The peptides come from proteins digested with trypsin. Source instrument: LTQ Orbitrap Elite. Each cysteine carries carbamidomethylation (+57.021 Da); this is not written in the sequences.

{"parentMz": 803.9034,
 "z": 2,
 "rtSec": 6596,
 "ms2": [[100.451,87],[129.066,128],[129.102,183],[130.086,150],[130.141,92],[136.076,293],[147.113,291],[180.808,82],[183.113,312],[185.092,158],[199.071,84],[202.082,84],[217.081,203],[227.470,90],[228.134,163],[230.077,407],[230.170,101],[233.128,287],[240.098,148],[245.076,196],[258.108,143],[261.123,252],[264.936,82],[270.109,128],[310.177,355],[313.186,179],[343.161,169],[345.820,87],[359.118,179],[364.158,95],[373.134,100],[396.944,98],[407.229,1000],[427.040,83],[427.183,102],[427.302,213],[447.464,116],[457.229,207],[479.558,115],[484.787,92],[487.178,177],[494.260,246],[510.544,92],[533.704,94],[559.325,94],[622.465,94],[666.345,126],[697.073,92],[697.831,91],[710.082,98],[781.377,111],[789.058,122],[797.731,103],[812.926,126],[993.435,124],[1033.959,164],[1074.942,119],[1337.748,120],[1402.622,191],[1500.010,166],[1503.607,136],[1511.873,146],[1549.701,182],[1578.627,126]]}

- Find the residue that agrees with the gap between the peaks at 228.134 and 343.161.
  A difference of 115.027 is observed; it matches aspartate (D), residue mass 115.027.

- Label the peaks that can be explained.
  y1 +K at 147.113, y2 +Y at 310.177, y3 +P at 407.229, y4 +S at 494.260, y6 +TA at 666.345, y7 +D at 781.377, b2 +LN at 228.134, b3 +D at 343.161, y1-H2O at 129.102, y1-NH3 at 130.086, internal NDE at 359.118, internal DEQ at 373.134, internal NDEQ at 487.178, Y immonium at 136.076

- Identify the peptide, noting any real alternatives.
  LNDEQLIDTASPYK
P(correct): 0.99
Also possible: none

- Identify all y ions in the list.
  y1, y2, y3, y4, y6 and y7.

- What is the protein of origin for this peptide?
  Transforming growth factor-beta-induced protein (MGAL_10B071309, A0A8B6C1U1), residues 282 to 295.

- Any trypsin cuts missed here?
  No, none.